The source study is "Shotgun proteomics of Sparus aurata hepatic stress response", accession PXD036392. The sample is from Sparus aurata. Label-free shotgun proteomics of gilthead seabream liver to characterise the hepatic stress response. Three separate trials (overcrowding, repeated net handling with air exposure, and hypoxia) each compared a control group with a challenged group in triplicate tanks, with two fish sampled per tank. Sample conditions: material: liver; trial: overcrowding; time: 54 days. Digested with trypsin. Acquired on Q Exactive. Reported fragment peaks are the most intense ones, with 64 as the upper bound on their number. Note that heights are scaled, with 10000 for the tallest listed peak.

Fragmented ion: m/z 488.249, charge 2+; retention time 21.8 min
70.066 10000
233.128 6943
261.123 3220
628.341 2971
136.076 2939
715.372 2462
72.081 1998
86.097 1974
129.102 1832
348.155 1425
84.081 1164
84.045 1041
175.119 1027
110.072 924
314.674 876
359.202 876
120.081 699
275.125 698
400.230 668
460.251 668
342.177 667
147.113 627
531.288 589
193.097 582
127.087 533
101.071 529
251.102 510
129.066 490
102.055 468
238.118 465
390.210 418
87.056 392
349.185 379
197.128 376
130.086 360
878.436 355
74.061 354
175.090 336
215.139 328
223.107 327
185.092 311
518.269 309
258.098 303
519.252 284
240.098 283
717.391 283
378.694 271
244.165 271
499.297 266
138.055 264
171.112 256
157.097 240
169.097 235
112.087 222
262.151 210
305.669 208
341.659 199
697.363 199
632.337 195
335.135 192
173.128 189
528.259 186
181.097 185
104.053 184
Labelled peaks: 70.066 [imm P], 74.061 [imm T], 112.087 [imm R-NH3], 136.076 [imm Y], 157.097 [SP-CO internal], 169.097 [PA internal], 175.119 [y1], 185.092 [SP internal], 223.107 [YS-CO internal], 233.128 [a2], 251.102 [YS internal], 261.123 [b2], 262.151 [y2], 305.669 [y6-H2O^2+], 314.674 [y6^2+], 342.177 [y3-NH3], 348.155 [b3], 349.185 [y7-H2O^2+], 359.202 [y3], 460.251 [y4], 531.288 [y5], 628.341 [y6], 697.363 [y7-H2O], 715.372 [y7], 878.436 [y8]
Possible peptides:
1) PYSPATPSR [0.99]
Mods: none
Formula: C43H66N12O14
Calculated mass: 974.4821 Da
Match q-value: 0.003
Organism: Sparus aurata
Precursor neutral mass: 974.483 Da